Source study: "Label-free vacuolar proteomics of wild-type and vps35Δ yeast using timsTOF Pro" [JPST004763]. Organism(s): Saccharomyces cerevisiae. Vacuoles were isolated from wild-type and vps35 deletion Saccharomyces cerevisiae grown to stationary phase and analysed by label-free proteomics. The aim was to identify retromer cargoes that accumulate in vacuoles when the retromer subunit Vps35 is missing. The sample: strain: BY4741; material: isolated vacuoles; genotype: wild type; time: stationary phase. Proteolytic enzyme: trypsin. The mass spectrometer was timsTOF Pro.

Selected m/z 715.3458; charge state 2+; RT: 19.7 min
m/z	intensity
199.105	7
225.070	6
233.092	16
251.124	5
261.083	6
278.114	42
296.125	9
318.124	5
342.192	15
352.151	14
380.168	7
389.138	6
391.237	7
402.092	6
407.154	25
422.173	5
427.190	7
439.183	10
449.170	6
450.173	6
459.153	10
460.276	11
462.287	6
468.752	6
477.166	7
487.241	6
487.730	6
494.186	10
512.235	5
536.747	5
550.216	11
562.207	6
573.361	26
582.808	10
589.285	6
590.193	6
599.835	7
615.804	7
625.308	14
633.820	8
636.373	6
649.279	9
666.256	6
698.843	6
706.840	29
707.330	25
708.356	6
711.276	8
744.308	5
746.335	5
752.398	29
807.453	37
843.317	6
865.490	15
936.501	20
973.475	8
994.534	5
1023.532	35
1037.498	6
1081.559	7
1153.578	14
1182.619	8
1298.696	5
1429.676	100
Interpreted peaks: 460.276 (y4), 573.361 (y5), 807.453 (y7), 936.501 (y8), 468.752 (y8^2+), 1023.532 (y9), 633.820 (y11^2+), 278.114 (b2), 407.154 (b3), 494.186 (b4), 625.308 (y11-17^2+), 261.083 (b2-17), 389.138 (b3-18), 477.166 (b4-17), 706.840 (p-17^2+), 1429.676 (p)
Likeliest peptide: YNESESFLEALK - very strong
Modified residues: none
Molecular formula: C64H96N14O23
Monoisotopic mass: 1428.6773 Da
Share of listed intensity explained: 49%
Bond coverage: 7 of 11
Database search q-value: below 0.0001
From protein: Protein ICE2 (ICE2, P40499)
Precursor neutral mass: 1428.677 Da